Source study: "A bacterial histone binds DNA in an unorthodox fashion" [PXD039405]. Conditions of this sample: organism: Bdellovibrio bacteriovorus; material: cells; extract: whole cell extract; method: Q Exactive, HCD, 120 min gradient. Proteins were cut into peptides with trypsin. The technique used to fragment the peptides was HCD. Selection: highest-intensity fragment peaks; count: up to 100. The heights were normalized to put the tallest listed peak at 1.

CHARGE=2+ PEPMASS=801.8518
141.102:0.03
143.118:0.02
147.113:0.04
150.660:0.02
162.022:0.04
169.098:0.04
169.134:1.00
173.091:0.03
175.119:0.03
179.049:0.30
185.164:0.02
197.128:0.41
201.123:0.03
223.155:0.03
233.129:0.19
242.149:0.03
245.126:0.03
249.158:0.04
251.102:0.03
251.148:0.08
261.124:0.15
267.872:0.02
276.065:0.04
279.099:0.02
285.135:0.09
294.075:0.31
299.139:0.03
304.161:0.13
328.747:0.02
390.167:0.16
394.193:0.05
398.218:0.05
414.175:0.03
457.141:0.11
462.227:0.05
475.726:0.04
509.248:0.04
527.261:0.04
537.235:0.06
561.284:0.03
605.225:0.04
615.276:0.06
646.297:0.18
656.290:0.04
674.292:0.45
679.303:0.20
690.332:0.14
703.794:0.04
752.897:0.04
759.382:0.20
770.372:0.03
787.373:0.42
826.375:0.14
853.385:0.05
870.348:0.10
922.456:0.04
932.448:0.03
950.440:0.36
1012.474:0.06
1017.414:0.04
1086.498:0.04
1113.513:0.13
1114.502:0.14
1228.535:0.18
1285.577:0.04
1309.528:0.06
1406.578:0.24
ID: PVPYEFHLYYDC(cam)
Match confidence: 0.98
Modified residues: carbamidomethylation on C12; Theoretical neutral mass: 1601.6861 Da; Backbone bonds with an ion: 7 of 11; Measured neutral mass: 1601.689 Da; Order not fixed by the main ion series: P1-V2, Y4-E5, H7-Y9
Fragment ions: a2+ 169.134, y1+ 179.049, b2+ 197.128, y2-H2O+ 276.065, y2+ 294.075, internal PYE 390.167, internal FHL 398.218, y3+ 457.141, internal EFHL 527.261, internal PYEF 537.235, internal FHLY 561.284, internal PYEFH 674.292, y10++ 703.794, y6+ 870.348, y7+ 1017.414, y9+ 1309.528, y10+ 1406.578